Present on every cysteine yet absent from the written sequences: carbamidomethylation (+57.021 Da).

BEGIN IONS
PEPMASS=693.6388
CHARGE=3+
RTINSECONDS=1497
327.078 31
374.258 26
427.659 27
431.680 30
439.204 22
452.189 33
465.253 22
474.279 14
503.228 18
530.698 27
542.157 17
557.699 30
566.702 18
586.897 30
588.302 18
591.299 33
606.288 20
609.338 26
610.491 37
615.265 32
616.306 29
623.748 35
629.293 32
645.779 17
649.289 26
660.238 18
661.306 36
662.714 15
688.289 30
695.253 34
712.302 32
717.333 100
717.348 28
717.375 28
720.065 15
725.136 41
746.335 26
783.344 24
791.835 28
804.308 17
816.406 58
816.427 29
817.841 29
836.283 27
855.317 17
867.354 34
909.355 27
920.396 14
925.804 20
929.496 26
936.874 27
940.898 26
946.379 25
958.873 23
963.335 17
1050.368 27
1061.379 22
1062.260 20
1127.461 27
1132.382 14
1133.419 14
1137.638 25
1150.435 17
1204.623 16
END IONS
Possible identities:
#1 KLY[Phospho]DDCSSTIVEDPQTK - fair, 80%
Neutral mass: 2077.895 Da
Peak identities: y(5) at 588.302 | y(6) at 717.348 | y(7) at 816.406 | y(8) at 929.496 | y(8)++ at 465.253 | y(11) at 1204.623 | b(9) at 1150.435 | b(9)-H2O at 1132.382 | b(9)-H2O++ at 566.702 | b(10)-NH3++ at 623.748

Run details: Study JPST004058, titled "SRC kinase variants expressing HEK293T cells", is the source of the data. Sample organism: Homo sapiens. Sample details: strain: HEK293T; material: cell lysate; extract: TiO2 phosphopeptide enrichment. Digest: trypsin.